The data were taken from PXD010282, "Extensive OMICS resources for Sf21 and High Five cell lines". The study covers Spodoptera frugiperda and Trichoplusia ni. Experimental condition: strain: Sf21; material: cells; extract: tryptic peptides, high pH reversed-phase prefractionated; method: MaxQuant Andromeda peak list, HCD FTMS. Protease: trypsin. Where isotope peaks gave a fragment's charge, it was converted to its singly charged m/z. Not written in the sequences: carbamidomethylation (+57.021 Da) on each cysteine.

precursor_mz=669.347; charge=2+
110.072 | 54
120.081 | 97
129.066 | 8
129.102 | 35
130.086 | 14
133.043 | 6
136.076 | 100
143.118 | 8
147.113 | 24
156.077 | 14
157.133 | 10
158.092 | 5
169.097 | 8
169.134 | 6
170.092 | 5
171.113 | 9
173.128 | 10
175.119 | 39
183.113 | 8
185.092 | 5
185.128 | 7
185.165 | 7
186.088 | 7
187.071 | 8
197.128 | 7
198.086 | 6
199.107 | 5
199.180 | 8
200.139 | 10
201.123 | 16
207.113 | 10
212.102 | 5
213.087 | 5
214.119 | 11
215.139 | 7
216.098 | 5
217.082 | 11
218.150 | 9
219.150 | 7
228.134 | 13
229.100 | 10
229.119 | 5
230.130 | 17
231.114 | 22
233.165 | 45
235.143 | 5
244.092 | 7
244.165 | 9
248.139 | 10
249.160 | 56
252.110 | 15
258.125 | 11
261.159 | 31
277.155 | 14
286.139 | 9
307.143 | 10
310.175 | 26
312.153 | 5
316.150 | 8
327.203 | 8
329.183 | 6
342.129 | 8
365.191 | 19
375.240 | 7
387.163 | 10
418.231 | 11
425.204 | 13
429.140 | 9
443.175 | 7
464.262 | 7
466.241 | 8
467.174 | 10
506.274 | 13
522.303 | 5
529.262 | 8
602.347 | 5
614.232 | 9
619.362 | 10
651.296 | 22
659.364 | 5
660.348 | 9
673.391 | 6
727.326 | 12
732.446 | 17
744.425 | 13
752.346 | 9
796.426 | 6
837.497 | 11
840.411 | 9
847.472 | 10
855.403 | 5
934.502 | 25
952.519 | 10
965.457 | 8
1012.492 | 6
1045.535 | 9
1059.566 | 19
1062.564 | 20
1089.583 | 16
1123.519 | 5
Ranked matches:
1. QFQSDLLMTVR, very strong, 99%
PTMs: none
Formula: C58H96N16O18S
Explained intensity: 22%
Cleavages seen: 8 of 10
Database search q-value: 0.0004
Order taken from the database: Q1-F2, T9-V10
Fragment assignments: {"y1": 175.119, "y3": 375.240, "y4": 506.274, "y5": 619.362, "y6": 732.446, "y7": 847.472, "y8": 934.502, "y9": 1062.564, "y1-NH3": 158.092, "y9-NH3": 1045.535, "b2-H2O": 258.125, "b3-NH3": 387.163, "a2": 248.139, "precursor-H2O++": 660.348, "int(SDL)": 316.150, "F immonium": 120.081}